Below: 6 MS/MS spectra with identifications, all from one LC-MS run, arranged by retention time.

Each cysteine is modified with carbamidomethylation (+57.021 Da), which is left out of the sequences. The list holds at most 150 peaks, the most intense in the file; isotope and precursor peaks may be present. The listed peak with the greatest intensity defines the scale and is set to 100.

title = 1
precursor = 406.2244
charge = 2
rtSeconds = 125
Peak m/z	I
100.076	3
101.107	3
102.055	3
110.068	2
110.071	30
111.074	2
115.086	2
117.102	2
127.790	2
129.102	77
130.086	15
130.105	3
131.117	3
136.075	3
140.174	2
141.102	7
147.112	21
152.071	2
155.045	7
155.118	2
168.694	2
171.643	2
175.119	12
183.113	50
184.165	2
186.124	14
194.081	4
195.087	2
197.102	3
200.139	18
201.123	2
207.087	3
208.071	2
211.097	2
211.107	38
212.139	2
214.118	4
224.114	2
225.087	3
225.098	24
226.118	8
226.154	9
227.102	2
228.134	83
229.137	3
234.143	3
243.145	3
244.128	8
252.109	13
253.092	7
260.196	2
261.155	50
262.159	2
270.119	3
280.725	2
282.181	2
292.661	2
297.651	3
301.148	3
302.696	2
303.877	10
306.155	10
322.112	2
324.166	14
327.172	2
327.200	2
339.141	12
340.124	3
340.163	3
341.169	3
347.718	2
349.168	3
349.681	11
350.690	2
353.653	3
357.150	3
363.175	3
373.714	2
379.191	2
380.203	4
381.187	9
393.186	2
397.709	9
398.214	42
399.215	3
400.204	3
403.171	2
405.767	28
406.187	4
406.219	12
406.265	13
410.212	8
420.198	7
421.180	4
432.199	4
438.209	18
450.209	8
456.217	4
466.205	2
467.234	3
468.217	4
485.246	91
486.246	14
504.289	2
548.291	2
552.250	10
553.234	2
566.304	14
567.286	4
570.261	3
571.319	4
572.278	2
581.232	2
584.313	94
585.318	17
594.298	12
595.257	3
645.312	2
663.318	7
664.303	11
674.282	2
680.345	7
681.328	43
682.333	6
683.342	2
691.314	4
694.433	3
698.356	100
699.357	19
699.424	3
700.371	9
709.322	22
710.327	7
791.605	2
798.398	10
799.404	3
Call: LNVSHNK 0.99
Chemical formula: C34H58N12O11 | Explained intensity: 68% | Cleavages seen: 6 of 6 | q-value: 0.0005 | Source protein: Leucine-rich repeat-containing protein 40 (LRRC40, Q9H9A6) | Protein's organism: Homo sapiens
Annotated peaks: 101.107 K immonium; 110.071 H immonium; 111.074 H immonium 13C; 129.102 y1-H2O+; 130.086 y1-NH3+; 130.105 y1-H2O+ 13C; 147.112 y1+; 186.124 internal-NV-CO; 197.102 internal-SH-CO; 200.139 a2+; 207.087 internal-SH-H2O; 211.107 b2-NH3+; 214.118 internal-NV; 224.114 internal-HN-CO; 225.098 internal-SH; 228.134 b2+; 229.137 b2+ 13C; 243.145 y2-H2O+; 244.128 y2-NH3+; 252.109 internal-HN; 261.155 y2+; 262.159 y2+ 13C; 292.661 y5++; 301.148 internal-NVS; 324.166 b6-H2O++; 327.200 b3+; 339.141 internal-SHN; 341.169 y6-NH3++; 349.681 y6++; 380.203 y3-H2O+; 381.187 y3-NH3+; 397.709 p-NH3++; 398.214 y3+; 399.215 y3+ 13C; 438.209 internal-NVSH; 467.234 y4-H2O+; 468.217 y4-NH3+; 485.246 y4+; 486.246 y4+ 13C; 566.304 y5-H2O+; 567.286 y5-NH3+; 584.313 y5+; 585.318 y5+ 13C; 680.345 y6-H2O+; 681.328 y6-NH3+; 682.333 y6-NH3+ 13C; 683.342 y6-NH3+ 13C2; 698.356 y6+; 699.357 y6+ 13C

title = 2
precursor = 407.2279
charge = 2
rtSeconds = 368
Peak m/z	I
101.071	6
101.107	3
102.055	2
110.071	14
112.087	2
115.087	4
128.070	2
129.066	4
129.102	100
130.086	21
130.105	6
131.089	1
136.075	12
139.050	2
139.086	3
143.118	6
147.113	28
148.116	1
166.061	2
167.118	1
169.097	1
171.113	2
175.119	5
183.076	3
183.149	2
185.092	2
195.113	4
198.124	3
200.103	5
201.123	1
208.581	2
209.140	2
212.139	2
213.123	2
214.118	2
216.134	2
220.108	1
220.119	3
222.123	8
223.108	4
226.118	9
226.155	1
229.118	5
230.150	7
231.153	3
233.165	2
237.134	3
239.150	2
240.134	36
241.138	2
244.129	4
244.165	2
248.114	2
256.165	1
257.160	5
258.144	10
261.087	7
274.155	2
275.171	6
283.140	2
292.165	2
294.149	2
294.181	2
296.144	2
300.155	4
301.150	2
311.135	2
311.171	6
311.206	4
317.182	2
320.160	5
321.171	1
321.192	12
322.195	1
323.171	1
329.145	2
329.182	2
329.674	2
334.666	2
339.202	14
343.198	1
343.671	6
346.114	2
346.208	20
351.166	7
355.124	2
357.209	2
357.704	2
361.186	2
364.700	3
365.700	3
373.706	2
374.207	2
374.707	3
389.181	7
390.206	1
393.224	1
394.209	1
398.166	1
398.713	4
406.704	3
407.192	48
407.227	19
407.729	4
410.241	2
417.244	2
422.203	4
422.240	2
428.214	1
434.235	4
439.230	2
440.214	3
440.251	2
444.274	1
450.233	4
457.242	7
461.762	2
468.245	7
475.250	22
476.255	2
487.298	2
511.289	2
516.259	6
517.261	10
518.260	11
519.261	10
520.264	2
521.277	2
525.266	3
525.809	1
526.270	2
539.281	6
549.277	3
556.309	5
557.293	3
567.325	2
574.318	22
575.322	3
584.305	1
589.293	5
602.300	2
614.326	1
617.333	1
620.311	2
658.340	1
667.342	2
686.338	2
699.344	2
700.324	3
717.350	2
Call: (-17.03)-QKVEAQK 0.99
Chemical formula: C35H60N10O12 | Explained intensity: 54% | Cleavages seen: 5 of 6 | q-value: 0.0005 | Source protein: Outer mitochondrial transmembrane helix translocase (ATAD1, Q8NBU5) | Protein's organism: Homo sapiens
Annotated peaks: 101.071 Q immonium; 101.107 K immonium; 102.055 E immonium; 129.102 y1-H2O+; 130.086 y1-NH3+; 130.105 y1-H2O+ 13C; 131.089 y1-NH3+ 13C; 147.113 y1+; 148.116 y1+ 13C; 212.139 a2+; 222.123 b2-H2O+; 223.108 b2-NH3+; 240.134 b2+; 241.138 b2+ 13C; 257.160 y2-H2O+; 258.144 y2-NH3+; 275.171 y2+; 300.155 internal-VEA; 311.135 internal-EAQ-H2O; 311.206 a3+; 321.192 b3-H2O+; 322.195 b3-H2O+ 13C; 329.145 internal-EAQ; 329.182 y3-NH3+; 339.202 b3+; 343.198 y6-NH3++; 346.208 y3+; 398.713 p-NH3++; 407.227 p++; 407.729 p++ 13C; 428.214 internal-VEAQ; 440.251 a4+; 450.233 b4-H2O+; 457.242 y4-H2O+; 468.245 b4+; 475.250 y4+; 476.255 y4+ 13C; 511.289 a5+; 521.277 b5-H2O+; 539.281 b5+; 556.309 y5-H2O+; 557.293 y5-NH3+; 574.318 y5+; 575.322 y5+ 13C; 667.342 b6+

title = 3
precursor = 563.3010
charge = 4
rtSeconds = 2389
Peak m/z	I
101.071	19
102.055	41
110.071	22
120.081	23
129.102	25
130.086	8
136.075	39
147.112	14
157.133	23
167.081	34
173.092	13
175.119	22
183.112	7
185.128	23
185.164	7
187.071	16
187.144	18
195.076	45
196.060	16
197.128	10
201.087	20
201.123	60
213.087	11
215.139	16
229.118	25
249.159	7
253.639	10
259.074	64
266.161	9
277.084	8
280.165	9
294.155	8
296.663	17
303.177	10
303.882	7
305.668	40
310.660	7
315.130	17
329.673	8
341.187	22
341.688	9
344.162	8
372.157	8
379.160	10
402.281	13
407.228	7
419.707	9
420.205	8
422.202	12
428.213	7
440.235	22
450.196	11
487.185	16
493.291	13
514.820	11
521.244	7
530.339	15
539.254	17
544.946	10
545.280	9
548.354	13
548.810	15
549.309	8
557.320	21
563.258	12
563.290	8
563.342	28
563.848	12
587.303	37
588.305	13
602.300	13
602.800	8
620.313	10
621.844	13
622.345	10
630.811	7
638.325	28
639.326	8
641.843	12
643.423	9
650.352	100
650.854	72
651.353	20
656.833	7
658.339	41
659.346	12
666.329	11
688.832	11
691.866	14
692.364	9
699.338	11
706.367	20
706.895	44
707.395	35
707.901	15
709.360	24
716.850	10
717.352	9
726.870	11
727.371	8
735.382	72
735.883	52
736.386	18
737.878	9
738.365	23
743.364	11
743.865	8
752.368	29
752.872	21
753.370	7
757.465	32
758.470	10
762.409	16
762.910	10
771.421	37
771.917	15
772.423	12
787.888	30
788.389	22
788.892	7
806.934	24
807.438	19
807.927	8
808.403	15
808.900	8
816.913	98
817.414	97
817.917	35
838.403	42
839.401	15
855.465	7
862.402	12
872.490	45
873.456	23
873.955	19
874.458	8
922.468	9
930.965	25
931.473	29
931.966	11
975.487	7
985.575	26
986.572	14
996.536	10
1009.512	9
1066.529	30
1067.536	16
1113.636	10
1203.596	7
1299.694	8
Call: KHADSVAELGEQIDNLQRVK 0.99
Chemical formula: C95H160N30O33 | Explained intensity: 36% | Cleavages seen: 15 of 19 | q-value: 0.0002
Annotated peaks: 101.071 Q immonium; 102.055 E immonium; 110.071 H immonium; 129.102 y1-H2O+; 130.086 y1-NH3+; 147.112 y1+; 266.161 b2+; 310.660 b6-H2O++; 315.130 internal-GEQ; 402.281 y3+; 419.707 b8++; 420.205 b8++ 13C; 428.213 internal-LGEQ; 493.291 y8++; 521.244 b5-H2O+; 530.339 y4+; 539.254 b5+; 548.810 y9-NH3++; 549.309 y9-NH3++ 13C; 557.320 y9++; 620.313 b6-H2O+; 621.844 y10++; 622.345 y10++ 13C; 638.325 b6+; 639.326 b6+ 13C; 641.843 y11-NH3++; 643.423 y5+; 650.352 y11++; 650.854 y11++ 13C; 651.353 y11++ 13C2; 706.895 y12++; 707.395 y12++ 13C; 707.901 y12++ 13C2; 709.360 b7+; 738.365 b14-H2O++; 757.465 y6+; 758.470 y6+ 13C; 762.409 y13-H2O++; 762.910 y13-H2O++ 13C; 771.421 y13++; 771.917 y13++ 13C; 772.423 y13++ 13C2; 806.934 y14++; 807.438 y14++ 13C; 838.403 b8+; 839.401 b8+ 13C; 855.465 y7-NH3+; 872.490 y7+; 985.575 y8+; 986.572 y8+ 13C; 1113.636 y9+; 1299.694 y11+

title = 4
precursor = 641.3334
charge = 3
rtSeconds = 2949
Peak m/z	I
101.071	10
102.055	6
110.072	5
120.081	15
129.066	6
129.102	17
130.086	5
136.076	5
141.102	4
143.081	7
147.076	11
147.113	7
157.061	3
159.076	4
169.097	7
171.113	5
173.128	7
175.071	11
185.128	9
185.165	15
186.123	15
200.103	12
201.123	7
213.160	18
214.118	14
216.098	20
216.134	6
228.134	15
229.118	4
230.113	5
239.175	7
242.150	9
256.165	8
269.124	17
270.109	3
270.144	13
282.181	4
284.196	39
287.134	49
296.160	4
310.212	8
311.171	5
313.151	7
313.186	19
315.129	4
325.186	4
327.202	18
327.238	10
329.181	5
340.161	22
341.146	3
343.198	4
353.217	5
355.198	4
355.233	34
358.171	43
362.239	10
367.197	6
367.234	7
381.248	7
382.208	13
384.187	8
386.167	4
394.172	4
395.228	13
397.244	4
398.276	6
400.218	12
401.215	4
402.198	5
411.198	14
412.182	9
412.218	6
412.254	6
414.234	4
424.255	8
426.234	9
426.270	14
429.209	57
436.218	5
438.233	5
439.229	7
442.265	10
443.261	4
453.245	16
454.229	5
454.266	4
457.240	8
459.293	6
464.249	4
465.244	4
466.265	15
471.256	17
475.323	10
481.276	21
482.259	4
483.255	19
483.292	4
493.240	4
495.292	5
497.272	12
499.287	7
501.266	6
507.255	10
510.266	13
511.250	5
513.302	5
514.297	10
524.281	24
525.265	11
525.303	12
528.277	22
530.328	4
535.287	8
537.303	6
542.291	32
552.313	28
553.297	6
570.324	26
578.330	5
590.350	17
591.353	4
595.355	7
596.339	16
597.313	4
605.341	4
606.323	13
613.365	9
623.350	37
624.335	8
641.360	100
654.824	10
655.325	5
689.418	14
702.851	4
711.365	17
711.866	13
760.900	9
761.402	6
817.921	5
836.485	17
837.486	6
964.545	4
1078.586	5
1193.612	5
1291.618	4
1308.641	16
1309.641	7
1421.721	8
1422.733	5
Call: SSLNVLDDNQFVDISKK 0.99
Chemical formula: C83H136N22O30 | Explained intensity: 21% | Cleavages seen: 14 of 16 | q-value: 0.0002 | Source protein: Catenin alpha-3 (CTNNA3, Q9UI47) | Protein's organism: Homo sapiens
Annotated peaks: 101.071 Q immonium; 120.081 F immonium; 129.102 y1-H2O+; 130.086 y1-NH3+; 147.076 a2+; 147.113 y1+; 157.061 b2-H2O+; 175.071 b2+; 270.144 b3-H2O+; 362.239 y3+; 384.187 b4-H2O+; 402.198 b4+; 475.323 y4+; 483.255 b5-H2O+; 501.266 b5+; 590.350 y5+; 591.353 y5+ 13C; 596.339 b6-H2O+; 597.313 y10++; 654.824 y11++; 655.325 y11++ 13C; 689.418 y6+; 702.851 y12-NH3++; 711.365 y12++; 711.866 y12++ 13C; 760.900 y13++; 761.402 y13++ 13C; 817.921 y14++; 836.485 y7+; 837.486 y7+ 13C; 964.545 y8+; 1078.586 y9+; 1193.612 y10+; 1291.618 y11-NH3+; 1308.641 y11+; 1309.641 y11+ 13C; 1421.721 y12+; 1422.733 y12+ 13C

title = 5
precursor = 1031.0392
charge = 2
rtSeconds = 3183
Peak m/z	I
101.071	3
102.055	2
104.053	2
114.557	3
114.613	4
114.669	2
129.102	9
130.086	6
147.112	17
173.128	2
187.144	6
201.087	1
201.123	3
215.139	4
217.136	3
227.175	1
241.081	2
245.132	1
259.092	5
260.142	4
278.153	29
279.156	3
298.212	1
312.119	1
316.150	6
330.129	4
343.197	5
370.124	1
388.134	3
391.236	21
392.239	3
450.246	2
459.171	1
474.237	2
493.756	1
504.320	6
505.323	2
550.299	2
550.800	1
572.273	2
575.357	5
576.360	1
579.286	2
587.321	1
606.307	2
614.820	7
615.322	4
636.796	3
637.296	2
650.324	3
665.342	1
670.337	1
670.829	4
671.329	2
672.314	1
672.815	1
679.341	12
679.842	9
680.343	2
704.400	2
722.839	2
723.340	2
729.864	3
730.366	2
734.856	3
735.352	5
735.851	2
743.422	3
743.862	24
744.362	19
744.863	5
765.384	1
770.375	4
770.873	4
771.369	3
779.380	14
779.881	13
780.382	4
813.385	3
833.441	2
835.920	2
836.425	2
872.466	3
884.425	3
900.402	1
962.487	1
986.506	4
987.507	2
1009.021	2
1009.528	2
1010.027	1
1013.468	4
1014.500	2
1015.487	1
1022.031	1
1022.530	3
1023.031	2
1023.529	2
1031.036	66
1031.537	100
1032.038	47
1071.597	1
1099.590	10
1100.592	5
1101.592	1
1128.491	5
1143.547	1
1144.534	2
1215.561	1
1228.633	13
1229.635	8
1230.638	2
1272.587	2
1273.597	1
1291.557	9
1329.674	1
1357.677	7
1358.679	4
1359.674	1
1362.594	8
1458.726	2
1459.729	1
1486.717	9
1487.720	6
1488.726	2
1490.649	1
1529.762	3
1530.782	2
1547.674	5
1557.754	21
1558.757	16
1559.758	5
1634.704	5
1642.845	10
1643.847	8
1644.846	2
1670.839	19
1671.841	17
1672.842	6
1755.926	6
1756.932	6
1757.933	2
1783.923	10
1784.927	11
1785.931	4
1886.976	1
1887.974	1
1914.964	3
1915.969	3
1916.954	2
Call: TLQMLRENLEEEAIIMK 0.99
Chemical formula: C88H153N23O29S2 | Explained intensity: 87% | Cleavages seen: 15 of 16 | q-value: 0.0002 | Source protein: NADH dehydrogenase [ubiquinone] 1 alpha subcomplex subunit 13 (NDUFA13, Q9P0J0) | Protein's organism: Homo sapiens
Annotated peaks: 101.071 Q immonium; 102.055 E immonium; 104.053 M immonium; 129.102 y1-H2O+; 130.086 y1-NH3+; 147.112 y1+; 187.144 a2+; 201.087 internal-EA; 215.139 b2+; 217.136 internal-ML-CO; 227.175 internal-II; 241.081 internal-EE-H2O; 245.132 internal-ML; 259.092 internal-EE; 260.142 y2-H2O+; 278.153 y2+; 279.156 y2+ 13C; 298.212 internal-AII; 312.119 internal-EEA-H2O; 330.129 internal-EEA; 343.197 b3+; 370.124 internal-EEE-H2O; 388.134 internal-EEE; 391.236 y3+; 392.239 y3+ 13C; 459.171 internal-EEEA; 474.237 b4+; 493.756 b8++; 504.320 y4+; 505.323 y4+ 13C; 550.299 b9++; 550.800 b9++ 13C; 575.357 y5+; 576.360 y5+ 13C; 587.321 b5+; 606.307 b10-NH3++; 614.820 b10++; 615.322 b10++ 13C; 670.337 b11-H2O++; 670.829 b11-NH3++; 671.329 b11-NH3++ 13C; 679.341 b11++; 679.842 b11++ 13C; 680.343 b11++ 13C2; 704.400 y6+; 734.856 b12-H2O++; 735.352 b12-NH3++; 735.851 b12-NH3++ 13C; 743.422 b6+; 743.862 b12++; 744.362 b12++ 13C; 744.863 b12++ 13C2; 770.375 b13-H2O++; 770.873 b13-NH3++; 771.369 b13-NH3++ 13C; 779.380 b13++; 779.881 b13++ 13C; 780.382 b13++ 13C2; 833.441 y7+; 835.920 b14++; 836.425 b14++ 13C; 872.466 b7+; 962.487 y8+; 986.506 b8+; 987.507 b8+ 13C; 1022.031 p-H2O++; 1022.530 p-NH3++; 1023.031 p-NH3++ 13C; 1023.529 p-NH3++ 13C2; 1031.036 p++; 1031.537 p++ 13C; 1032.038 p++ 13C2; 1071.597 a9+; 1099.590 b9+; 1100.592 b9+ 13C; 1101.592 b9+ 13C2; 1228.633 b10+; 1229.635 b10+ 13C; 1230.638 b10+ 13C2; 1329.674 a11+; 1357.677 b11+; 1358.679 b11+ 13C; 1359.674 b11+ 13C2; 1458.726 a12+; 1459.729 a12+ 13C; 1486.717 b12+; 1487.720 b12+ 13C; 1488.726 b12+ 13C2; 1529.762 a13+; 1557.754 b13+; 1558.757 b13+ 13C; 1559.758 b13+ 13C2; 1642.845 a14+; 1643.847 a14+ 13C; 1644.846 a14+ 13C2; 1670.839 b14+; 1671.841 b14+ 13C; 1672.842 b14+ 13C2; 1755.926 a15+; 1756.932 a15+ 13C; 1757.933 a15+ 13C2; 1783.923 b15+; 1784.927 b15+ 13C; 1785.931 b15+ 13C2; 1886.976 a16+; 1887.974 a16+ 13C; 1914.964 b16+; 1915.969 b16+ 13C
Probable co-eluting peptide: TVDLSGQAYDEAYAEFQR, charge 2, m/z 1031.97; its peaks: 201.123 b2+; 316.150 b3+; 450.246 y3+; 579.286 y4+; 650.324 y5+; 813.385 y6+; 884.425 y7+; 1013.468 y8+; 1128.491 y9+; 1291.557 y10+; 1362.594 y11+; 1490.649 y12+; 1547.674 y13+; 1634.704 y14+

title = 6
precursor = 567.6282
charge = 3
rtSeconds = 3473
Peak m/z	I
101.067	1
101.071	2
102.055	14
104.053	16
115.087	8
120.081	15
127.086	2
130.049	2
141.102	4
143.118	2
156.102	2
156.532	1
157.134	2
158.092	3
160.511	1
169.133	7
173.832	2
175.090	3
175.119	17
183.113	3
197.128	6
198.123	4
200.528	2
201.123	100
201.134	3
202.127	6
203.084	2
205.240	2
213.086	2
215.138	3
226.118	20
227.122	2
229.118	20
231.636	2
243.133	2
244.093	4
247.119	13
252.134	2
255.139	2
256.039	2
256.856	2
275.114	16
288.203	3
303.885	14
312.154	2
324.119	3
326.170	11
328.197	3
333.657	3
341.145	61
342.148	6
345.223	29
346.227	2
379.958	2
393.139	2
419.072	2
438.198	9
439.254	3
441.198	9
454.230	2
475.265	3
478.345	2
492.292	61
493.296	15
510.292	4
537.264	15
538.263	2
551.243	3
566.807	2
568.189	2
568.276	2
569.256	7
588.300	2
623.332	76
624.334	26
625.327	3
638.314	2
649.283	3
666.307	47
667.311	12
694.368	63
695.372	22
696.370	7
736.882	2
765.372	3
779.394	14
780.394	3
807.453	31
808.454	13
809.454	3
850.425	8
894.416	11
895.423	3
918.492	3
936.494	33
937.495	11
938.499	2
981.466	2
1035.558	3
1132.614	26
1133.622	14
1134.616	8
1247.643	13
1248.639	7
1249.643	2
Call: DLPQDPVELAMFGLR 0.99
Chemical formula: C76H121N19O23S | Explained intensity: 87% | Cleavages seen: 13 of 14 | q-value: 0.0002 | Source protein: Evolutionarily conserved signaling intermediate in Toll pathway, mitochondrial (ECSIT, Q9BQ95) | Protein's organism: Homo sapiens
Annotated peaks: 101.071 Q immonium; 102.055 E immonium; 104.053 M immonium; 120.081 F immonium; 158.092 y1-NH3+; 169.133 internal-PV-CO; 175.090 internal-AM-CO; 175.119 y1+; 197.128 internal-PV; 198.123 internal-PQ-CO; 201.123 a2+; 202.127 a2+ 13C; 203.084 internal-AM; 213.086 internal-DP; 215.138 internal-EL-CO; 226.118 internal-PQ; 227.122 internal-PQ 13C; 229.118 b2+; 243.133 internal-EL; 244.093 internal-QD; 288.203 y2+; 312.154 internal-DPV; 326.170 b3+; 328.197 y3-NH3+; 341.145 internal-PQD; 342.148 internal-PQD 13C; 345.223 y3+; 346.227 y3+ 13C; 438.198 internal-PQDP; 439.254 internal-PVEL; 441.198 internal-DPVE; 454.230 b4+; 475.265 y4-NH3+; 492.292 y4+; 493.296 y4+ 13C; 510.292 internal-PVELA; 537.264 internal-PQDPV; 538.263 internal-PQDPV 13C; 551.243 b5-H2O+; 569.256 b5+; 623.332 y5+; 624.334 y5+ 13C; 638.314 a6+; 649.283 b6-NH3+; 666.307 b6+; 667.311 b6+ 13C; 694.368 y6+; 695.372 y6+ 13C; 696.370 y6+ 13C2; 736.882 y13++; 765.372 b7+; 807.453 y7+; 808.454 y7+ 13C; 809.454 y7+ 13C2; 894.416 b8+; 895.423 b8+ 13C; 918.492 y8-H2O+; 936.494 y8+; 937.495 y8+ 13C; 938.499 y8+ 13C2; 1035.558 y9+; 1132.614 y10+; 1133.622 y10+ 13C; 1134.616 y10+ 13C2; 1247.643 y11+; 1248.639 y11+ 13C; 1249.643 y11+ 13C2

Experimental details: The sample is from Homo sapiens. Sample details: material: right atrium biopsy; clinical group: mitral valve regurgitation; fraction: 3. The proteins underwent trypsin digestion. Acquisition: HCD on Q Exactive.